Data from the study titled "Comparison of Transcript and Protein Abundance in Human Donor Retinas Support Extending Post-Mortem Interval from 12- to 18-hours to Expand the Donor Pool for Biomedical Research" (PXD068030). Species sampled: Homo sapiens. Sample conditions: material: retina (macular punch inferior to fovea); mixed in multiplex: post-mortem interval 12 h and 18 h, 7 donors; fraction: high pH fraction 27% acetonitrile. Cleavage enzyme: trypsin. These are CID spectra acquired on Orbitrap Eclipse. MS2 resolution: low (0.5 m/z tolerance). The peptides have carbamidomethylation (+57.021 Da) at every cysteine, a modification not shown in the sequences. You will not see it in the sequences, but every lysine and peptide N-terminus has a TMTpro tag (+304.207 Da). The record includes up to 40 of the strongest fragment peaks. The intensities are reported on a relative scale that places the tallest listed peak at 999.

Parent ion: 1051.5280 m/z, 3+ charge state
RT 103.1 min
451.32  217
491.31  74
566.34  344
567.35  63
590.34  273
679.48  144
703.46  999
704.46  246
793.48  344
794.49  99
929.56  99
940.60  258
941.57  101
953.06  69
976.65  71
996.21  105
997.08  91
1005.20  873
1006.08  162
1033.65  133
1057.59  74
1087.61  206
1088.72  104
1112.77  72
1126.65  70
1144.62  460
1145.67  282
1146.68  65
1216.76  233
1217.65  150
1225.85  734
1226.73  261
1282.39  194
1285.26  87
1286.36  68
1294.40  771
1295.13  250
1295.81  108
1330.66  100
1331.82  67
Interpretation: DAVLPEQSPGDFDFNEFFNLDK
Estimated confidence: 0.99
Modifications: only the fixed ones
Molecular formula: C132[13C]14H212N28[15N]4O45
Theoretical neutral mass: 3151.5635 Da
Protein: Eukaryotic translation initiation factor 4E transporter (EIF4ENIF1, Q9NRA8)
Organism: Homo sapiens
Neutral mass: 3151.562 Da
Assigned peaks:
* 703.46 = b4
* 1005.20 = y14++
* 1294.40 = b20++
* 1225.85 = y18++
* 1144.62 = b8
* 566.34 = y2
* 793.48 = y4
* 1145.67 = b8 M+1
* 590.34 = b3
* 940.60 = y5
* 704.46 = b4 M+1
* 1216.76 = y7 or y18-H2O++
* 451.32 = y1
* 1087.61 = y6
* 1282.39 = y19++
* 679.48 = y3
* 1033.65 = b16++
* 996.21 = y14-H2O++
* 1088.72 = y6 M+1
* 941.57 = y5 M+1
* 1330.66 = y8
* 929.56 = b6
* 794.49 = y4 M+1
* 1285.26 = b20-H2O++
* 1057.59 = b7
* 491.31 = b2
* 1112.77 = y16++
* 1126.65 = b8-H2O
* 567.35 = y2 M+1